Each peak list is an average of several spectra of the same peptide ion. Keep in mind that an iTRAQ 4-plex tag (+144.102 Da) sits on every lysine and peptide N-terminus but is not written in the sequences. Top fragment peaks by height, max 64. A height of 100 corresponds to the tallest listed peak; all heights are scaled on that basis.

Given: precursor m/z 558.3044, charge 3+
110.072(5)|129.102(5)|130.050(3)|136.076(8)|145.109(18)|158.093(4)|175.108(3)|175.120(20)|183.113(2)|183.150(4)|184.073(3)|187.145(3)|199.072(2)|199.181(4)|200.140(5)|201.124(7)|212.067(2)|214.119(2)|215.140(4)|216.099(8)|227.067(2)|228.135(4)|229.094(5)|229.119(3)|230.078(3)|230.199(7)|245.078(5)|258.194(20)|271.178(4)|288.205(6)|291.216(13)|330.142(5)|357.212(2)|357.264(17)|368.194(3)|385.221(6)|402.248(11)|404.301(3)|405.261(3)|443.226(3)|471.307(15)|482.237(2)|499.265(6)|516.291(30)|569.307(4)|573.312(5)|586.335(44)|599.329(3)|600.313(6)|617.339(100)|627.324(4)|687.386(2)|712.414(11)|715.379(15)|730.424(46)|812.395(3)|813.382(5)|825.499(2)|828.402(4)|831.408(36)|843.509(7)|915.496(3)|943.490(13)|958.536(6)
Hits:
  IVNDEDLLTNNLR, confident
Modified residues: only the fixed ones
Molecular formula: C68[13C]3H121N20[15N]O25
Order taken from the database: none
Peaks accounted for: 617.339 y5; 730.424 y6; 586.335 b4; 516.291 y4; 175.120 y1; 258.194 b1; 145.109 intact tag; 357.264 b2; 471.307 b3; 715.379 b5; 943.490 b7; 402.248 y3; 712.414 y6-H2O; 216.099 TN internal; 843.509 y7; 201.124 DL-CO internal; 230.199 a1; 288.205 y2; 600.313 y5-NH3; 385.221 y3-NH3; 958.536 y8; 499.265 y4-NH3; 330.142 TNN internal; 229.094 NN internal; 245.078 DE internal; 813.382 b6-NH3; 200.140 NL-CO internal; 215.140 LT internal; 158.093 y1-NH3; 228.135 NL internal; 271.178 y2-NH3; 569.307 b4-NH3; 230.078 ND internal; 812.395 b6-H2O; 915.496 a7; 599.329 y5-H2O; 187.145 LT-CO internal; 443.226 LTNN internal; 229.119 DL internal; 227.067 DE-H2O internal; 214.119 VN internal; 825.499 y7-H2O; 687.386 a5

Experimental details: The sample was taken from Plasmodium falciparum. Fragmented using HCD.